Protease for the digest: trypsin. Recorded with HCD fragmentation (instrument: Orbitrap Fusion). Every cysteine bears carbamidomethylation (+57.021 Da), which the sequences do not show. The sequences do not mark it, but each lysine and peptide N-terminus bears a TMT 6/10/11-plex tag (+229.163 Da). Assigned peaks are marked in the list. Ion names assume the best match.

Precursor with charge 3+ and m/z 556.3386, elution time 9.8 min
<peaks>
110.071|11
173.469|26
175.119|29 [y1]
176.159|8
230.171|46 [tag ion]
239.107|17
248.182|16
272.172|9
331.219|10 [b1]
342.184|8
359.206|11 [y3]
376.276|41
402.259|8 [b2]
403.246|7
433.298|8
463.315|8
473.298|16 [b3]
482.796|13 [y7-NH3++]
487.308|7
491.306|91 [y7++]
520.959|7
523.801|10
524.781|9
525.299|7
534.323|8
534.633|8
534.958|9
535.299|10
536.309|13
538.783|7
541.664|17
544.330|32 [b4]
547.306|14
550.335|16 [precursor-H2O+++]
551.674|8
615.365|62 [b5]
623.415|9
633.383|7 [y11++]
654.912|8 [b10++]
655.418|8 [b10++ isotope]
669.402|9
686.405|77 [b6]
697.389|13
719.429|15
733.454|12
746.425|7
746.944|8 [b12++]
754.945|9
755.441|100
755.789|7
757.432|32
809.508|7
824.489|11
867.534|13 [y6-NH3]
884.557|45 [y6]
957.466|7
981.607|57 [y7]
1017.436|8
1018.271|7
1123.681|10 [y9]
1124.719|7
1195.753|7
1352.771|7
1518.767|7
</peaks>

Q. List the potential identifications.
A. TAAAAAPPAKPSR (99%)

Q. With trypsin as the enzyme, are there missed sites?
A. Missed sites: 0.

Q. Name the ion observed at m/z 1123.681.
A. At m/z 1123.681: y9, corresponding to the last 9 residues (AAPPAKPSR), charge 1+.

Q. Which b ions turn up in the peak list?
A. b1, b2, b3, b4, b5, b6, b10 and b12.